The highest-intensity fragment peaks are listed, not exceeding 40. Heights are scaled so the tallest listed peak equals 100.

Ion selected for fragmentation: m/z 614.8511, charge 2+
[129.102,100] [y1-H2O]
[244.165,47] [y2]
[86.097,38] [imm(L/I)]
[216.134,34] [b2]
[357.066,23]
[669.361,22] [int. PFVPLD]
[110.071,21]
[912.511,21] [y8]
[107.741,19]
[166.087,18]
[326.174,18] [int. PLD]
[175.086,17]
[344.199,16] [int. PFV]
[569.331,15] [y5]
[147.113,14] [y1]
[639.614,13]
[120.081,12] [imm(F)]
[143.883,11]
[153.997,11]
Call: SKTPFVPLDPK (0.99)
Modifications: none; Molecular formula: C58H93N13O16; Theoretical neutral mass: 1227.6863 Da; Mass error: +1.1 ppm; Intensity explained: 71%; Backbone bonds with an ion: 5 of 10; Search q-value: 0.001; Protein: cysteine--tRNA ligase (ASPBRDRAFT_114710, A0A1L9UZW4); Residues: 32-42; Species: Aspergillus brasiliensis; Observed mass: 1227.688 Da

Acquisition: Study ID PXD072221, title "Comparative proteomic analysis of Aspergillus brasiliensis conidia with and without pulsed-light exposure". The sample derives from Aspergillus brasiliensis CBS 101740. The sample: strain: CBS 101740; material: conidia; treatment: untreated control; dose: 0 J/cm2. Digest: trypsin. Measurements were performed with Q Exactive HF as the instrument.